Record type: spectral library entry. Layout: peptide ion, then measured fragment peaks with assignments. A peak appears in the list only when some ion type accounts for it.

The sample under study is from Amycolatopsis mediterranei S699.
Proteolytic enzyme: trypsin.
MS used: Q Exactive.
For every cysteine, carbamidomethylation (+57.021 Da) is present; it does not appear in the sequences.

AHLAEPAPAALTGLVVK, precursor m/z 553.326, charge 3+
129.102 80 y1-H2O
141.102 361 internal PA-CO
147.113 143 y1
169.097 360 internal PA
209.103 321 b2
240.134 292 internal APA
246.181 83 y2
310.163 166 b6^2+
322.187 335 b3
345.248 64 y3
353.217 63 internal PAAL
393.223 286 b4
394.213 64 b8^2+
484.810 366 y10^2+
515.355 207 y5
522.267 999 b5
616.405 439 y6
619.316 61 b6
624.371 68 y13-H2O^2+
672.342 70 b7-H2O
690.357 665 b7
729.489 300 y7
800.523 506 y8
871.558 335 y9
929.475 157 b10
968.610 283 y10
Assignment confidence: 0.99

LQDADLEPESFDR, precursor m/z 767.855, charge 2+
175.119 191 y1
225.123 156 b2-NH3
242.150 343 b2
244.093 55 internal QD
302.098 115 internal DAD
357.175 191 b3
524.244 64 y4
543.239 66 b5
733.314 45 y6-NH3
750.340 999 y6
879.377 282 y7
992.464 273 y8
1107.492 168 y9
1178.519 176 y10
1293.565 556 y11
Assignment confidence: 0.99

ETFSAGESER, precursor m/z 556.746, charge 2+
84.045 51 imm. E-H2O
102.055 90 a1
120.081 999 imm. F
159.076 54 internal SA
175.119 308 y1
187.072 43 internal GE
203.102 168 a2
213.086 322 b2-H2O
231.097 157 b2
360.155 87 b3-H2O
391.191 200 y3
447.188 44 b4-H2O
520.235 53 y4
577.257 900 y5
648.294 580 y6
735.327 826 y7
882.393 409 y8
Assignment confidence: 0.99

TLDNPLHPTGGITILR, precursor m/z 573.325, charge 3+
143.118 23 internal GI-CO
171.113 22 internal GI
175.119 61 y1
187.144 999 a2
212.103 30 internal NP
215.138 142 b2
230.077 71 internal DN
235.119 26 internal HP
327.130 66 internal DNP
330.165 49 b3
348.203 69 internal PLH
440.214 63 internal LDNP
464.284 23 y9^2+
502.335 20 y4
523.807 83 y10-H2O^2+
532.814 113 y10^2+
637.882 109 y12^2+
694.901 48 y13^2+
729.460 57 y7
752.418 168 y14^2+
830.508 73 y8
909.550 20 y9-H2O
927.563 864 y9
1064.621 150 y10
Assignment confidence: 0.99

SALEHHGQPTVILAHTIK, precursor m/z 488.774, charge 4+
147.112 385 y1
159.077 518 b2
361.244 239 y3
430.703 312 b8^2+
498.300 452 y4
520.748 784 b10-H2O^2+
529.752 273 b10^2+
569.340 779 y5
579.287 269 b11^2+
682.426 999 y6
795.507 701 y7
860.398 387 b8
894.569 296 y8
Assignment confidence: 0.99